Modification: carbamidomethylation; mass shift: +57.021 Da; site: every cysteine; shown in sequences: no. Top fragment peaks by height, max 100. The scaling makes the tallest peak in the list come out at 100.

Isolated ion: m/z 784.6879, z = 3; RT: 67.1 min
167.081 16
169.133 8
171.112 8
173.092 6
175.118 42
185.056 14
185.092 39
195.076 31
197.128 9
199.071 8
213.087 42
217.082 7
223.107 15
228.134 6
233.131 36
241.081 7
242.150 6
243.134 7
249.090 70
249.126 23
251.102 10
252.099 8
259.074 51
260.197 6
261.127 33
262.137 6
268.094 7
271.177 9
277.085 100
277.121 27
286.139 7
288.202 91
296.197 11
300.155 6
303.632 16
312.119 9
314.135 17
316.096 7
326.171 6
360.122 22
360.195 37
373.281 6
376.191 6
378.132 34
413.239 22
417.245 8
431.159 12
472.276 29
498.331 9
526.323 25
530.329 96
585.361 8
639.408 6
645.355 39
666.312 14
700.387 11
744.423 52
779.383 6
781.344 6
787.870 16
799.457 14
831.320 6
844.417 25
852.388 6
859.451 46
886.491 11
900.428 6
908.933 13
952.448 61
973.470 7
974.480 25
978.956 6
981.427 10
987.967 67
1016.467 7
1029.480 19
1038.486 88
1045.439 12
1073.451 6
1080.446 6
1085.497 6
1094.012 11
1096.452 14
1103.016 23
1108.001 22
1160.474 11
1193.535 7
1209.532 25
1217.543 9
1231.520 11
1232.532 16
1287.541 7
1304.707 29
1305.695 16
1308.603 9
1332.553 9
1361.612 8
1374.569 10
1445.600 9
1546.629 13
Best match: M[Oxidation]ETASELGREEEDDVDLELR
Estimated confidence: very high, 99%
Could also be: nothing close
Mods: oxidation on M1; Elemental formula: C94H154N26O42S; Calculated mass: 2351.0435 Da; Error: -0.7 ppm; Backbone bonds with an ion: 16 of 19; Measured neutral mass: 2351.042 Da; Residues the ladder does not order: G8-R9
What each peak is: 277.085: b2 | 530.329: y4 | 288.202: y2 | 1038.486: y18^2 | 249.090: a2 | 987.967: y17^2 | 952.448: y16^2 | 744.423: y6 | 259.074: b2-H2O | 859.451: y7 | 213.087: b2-CH4SO | 175.118: y1 | 645.355: y5 | 378.132: b3 | 844.417: y14^2 | 974.480: y8 | 1103.016: y19^2 | 360.122: b3-H2O | 1029.480: y18-H2O^2 | 314.135: b3-CH4SO | 1232.532: b11-H2O+i | 787.870: y13^2 | 908.933: y15^2 | 431.159: b4-H2O | 1094.012: y19-H2O^2 | 1231.520: b11-H2O | 271.177: y2-NH3 | 417.245: y3 | 171.112: internal-LG | 199.071: internal-SE-H2O | 1361.612: y11 | 243.134: internal-EL | 217.082: internal-SE | 300.155: internal-ELG | 173.092: internal-TA | 900.428: y15-NH3^2 | 1085.497: y9-H2O | 978.956: y17-H2O^2

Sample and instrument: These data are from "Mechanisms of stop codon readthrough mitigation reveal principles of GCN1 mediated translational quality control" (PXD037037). Species in the dataset: Caenorhabditis elegans and Homo sapiens. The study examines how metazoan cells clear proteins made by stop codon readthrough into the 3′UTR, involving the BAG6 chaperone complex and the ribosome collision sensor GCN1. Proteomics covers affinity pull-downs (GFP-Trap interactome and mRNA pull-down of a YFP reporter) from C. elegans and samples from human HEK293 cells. The proteins underwent trypsin digestion. Fragmentation was carried out by HCD, with Q Exactive HF as the instrument.